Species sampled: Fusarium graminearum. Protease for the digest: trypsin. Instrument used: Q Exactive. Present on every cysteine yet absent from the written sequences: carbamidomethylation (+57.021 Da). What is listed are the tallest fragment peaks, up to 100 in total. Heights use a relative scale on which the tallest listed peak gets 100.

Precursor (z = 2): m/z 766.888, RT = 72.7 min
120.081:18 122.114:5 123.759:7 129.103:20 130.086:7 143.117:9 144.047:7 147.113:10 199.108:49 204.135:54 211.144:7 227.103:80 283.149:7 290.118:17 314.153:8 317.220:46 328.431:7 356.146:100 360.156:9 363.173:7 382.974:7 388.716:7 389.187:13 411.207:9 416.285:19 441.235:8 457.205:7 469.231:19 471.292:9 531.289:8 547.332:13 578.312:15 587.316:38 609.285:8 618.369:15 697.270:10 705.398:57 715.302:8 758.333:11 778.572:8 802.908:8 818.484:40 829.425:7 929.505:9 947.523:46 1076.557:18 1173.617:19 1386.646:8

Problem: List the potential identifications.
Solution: [Gln->pyro-Glu]-QFTPEEISAMVLGK (prob. 99%)

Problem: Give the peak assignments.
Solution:
m/z 120.08: imm(F)
m/z 129.10: y1-H2O
m/z 130.09: y1-NH3
m/z 147.11: y1
m/z 199.11: internal-TP
m/z 204.14: y2
m/z 227.10: internal-PE
m/z 290.12: internal-SAM
m/z 317.22: y3
m/z 356.15: internal-PEE
m/z 360.16: b3
m/z 389.19: internal-SAMV
m/z 416.29: y4
m/z 457.21: b4
m/z 469.23: internal-PEEI
m/z 547.33: y5
m/z 578.31: y11-H2O^2+
m/z 587.32: y11^2+
m/z 618.37: y6
m/z 697.27: b6-H2O
m/z 705.40: y7
m/z 715.30: b6
m/z 818.48: y8
m/z 929.51: y9-H2O
m/z 947.52: y9
m/z 1076.56: y10
m/z 1173.62: y11
m/z 1386.65: b13

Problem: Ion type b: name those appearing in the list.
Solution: b3, b4, b6 and b13.

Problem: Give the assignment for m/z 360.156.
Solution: At m/z 360.156 the ion is b3, which denotes the first 3 residues (QFT), charge 1+.